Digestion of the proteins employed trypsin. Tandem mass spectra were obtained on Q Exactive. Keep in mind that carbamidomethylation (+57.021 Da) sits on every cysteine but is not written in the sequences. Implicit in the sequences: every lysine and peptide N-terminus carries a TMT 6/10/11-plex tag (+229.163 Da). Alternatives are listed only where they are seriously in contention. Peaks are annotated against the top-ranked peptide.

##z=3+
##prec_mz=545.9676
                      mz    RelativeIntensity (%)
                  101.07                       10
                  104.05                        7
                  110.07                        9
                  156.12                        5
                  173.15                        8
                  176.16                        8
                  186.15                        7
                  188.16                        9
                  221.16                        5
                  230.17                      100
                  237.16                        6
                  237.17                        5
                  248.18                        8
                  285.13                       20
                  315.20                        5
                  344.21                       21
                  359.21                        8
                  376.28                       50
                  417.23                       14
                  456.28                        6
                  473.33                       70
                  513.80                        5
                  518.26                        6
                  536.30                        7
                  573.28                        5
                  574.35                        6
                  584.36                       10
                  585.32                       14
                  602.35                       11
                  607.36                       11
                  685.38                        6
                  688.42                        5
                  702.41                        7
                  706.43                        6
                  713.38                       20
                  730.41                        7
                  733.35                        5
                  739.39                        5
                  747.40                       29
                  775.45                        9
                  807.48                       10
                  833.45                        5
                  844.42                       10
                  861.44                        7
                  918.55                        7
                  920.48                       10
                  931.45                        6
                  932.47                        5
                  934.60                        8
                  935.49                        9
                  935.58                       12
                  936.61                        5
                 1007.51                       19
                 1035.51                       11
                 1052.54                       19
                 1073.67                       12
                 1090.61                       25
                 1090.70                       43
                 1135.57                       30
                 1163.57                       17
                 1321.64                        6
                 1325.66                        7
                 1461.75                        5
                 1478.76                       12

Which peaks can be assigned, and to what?
101.07 (immonium Q); 104.05 (immonium M); 230.17 (whole tag); 237.16 (b2++); 237.17 (y2++); 376.28 (y1); 456.28 (b2-NH3); 473.33 (y2); 518.26 (b7++); 573.28 (b8-H2O++); 574.35 (a3); 584.36 (y3-NH3); 585.32 (b3-NH3); 602.35 (b3); 688.42 (y4); 702.41 (a4); 713.38 (b4-NH3); 730.41 (b4); 775.45 (y5); 833.45 (a5); 844.42 (b5-NH3); 861.44 (b5); 931.45 (b6-NH3); 1007.51 (a7); 1035.51 (b7); 1135.57 (a8); 1163.57 (b8)

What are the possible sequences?
#1 SREQMSSQPK | 0.99

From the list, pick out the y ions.
y1, y2, y4 and y5.

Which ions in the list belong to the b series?
b2, b3, b4, b5, b7 and b8.